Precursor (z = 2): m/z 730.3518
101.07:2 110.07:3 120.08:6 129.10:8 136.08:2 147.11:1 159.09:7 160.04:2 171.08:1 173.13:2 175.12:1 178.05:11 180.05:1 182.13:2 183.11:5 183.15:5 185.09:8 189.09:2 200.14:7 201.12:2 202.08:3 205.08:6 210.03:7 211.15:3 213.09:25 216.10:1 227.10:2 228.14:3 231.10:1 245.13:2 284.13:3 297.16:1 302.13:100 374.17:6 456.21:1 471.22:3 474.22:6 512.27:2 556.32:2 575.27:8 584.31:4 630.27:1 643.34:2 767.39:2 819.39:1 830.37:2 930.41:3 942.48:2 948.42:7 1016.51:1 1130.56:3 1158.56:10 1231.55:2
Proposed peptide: TDKETPFEPIPDA (confident, 99%)
Modified residues: none
Chemical formula: C65H98N14O24
Theoretical neutral mass: 1458.6878 Da
Explained intensity: 71%
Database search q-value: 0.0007
Order taken from the database: T1-E4, P6-F7, P9-I10, D12-A13
Explained peaks:
120.08	immonium F
183.15	internal PI-CO
185.09	internal PD-CO
189.09	a(2)
205.08	y(2)
211.15	internal PI
213.09	internal PD
227.10	internal EP
231.10	internal ET
245.13	internal PF
284.13	y(3)-H2O
302.13	y(3)
374.17	internal PFE
456.21	b(4)-H2O
471.22	internal PFEP
474.22	b(4)
512.27	y(5)
575.27	b(5)
584.31	internal PFEPI
819.39	b(7)
930.41	b(8)-H2O
948.42	b(8)
1158.56	b(10)

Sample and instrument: Digestion: trypsin. Measurements were performed with Orbitrap Fusion as the instrument. Where isotope peaks gave a fragment's charge, it was converted to its singly charged m/z.